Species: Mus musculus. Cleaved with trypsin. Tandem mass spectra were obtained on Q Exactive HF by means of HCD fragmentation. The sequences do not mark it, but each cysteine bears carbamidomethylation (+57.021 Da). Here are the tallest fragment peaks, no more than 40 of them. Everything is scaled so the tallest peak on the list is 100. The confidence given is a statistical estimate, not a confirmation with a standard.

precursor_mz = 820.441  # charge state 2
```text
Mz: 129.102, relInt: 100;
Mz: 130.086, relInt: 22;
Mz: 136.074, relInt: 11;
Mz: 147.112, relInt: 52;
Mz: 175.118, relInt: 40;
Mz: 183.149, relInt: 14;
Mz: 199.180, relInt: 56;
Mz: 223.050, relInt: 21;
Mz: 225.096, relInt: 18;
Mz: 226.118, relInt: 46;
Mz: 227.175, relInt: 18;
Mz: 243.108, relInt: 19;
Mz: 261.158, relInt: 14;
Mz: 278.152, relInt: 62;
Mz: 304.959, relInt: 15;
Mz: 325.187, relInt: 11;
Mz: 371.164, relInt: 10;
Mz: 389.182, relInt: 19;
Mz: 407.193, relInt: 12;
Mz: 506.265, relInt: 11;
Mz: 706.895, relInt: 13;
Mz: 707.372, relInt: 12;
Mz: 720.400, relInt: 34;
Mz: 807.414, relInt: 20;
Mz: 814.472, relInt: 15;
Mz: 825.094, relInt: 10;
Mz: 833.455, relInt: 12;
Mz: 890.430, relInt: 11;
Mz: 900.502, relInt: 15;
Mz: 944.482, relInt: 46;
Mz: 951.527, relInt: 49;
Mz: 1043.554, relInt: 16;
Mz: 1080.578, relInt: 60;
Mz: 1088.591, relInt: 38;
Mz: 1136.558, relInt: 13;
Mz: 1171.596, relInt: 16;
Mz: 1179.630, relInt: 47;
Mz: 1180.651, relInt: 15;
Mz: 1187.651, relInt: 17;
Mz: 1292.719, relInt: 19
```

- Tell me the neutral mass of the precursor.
  With 1.00728 as the proton mass, (m/z − 1.00728) × 2 = 1638.867 Da.

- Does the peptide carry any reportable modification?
  No.

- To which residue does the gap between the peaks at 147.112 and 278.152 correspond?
  The distance between the peaks is 131.040, which fits the residue mass of methionine (M), 131.040.

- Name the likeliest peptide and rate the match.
  LLNQQVHSLTVEMK
Match confidence: near certain, 99%
Not ruled out: none found

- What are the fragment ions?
  129.102: y1-H2O | 130.086: y1-NH3 | 147.112: y1 | 199.180: a2 | 227.175: b2 | 278.152: y2 | 371.164: int NQQ | 389.182: y3-H2O | 407.193: y3 | 506.265: y4 | 707.372: y12^2 | 720.400: y6 | 807.414: y7 | 833.455: b7 | 944.482: y8 | 1043.554: y9 | 1171.596: y10
Probably mixed in: KAFLVEHNLVLAER, charge 2, m/z 819.97; its peaks: 175.118: y1 | 814.472: y7 | 951.527: y8 | 1080.578: y9 | 1292.719: y11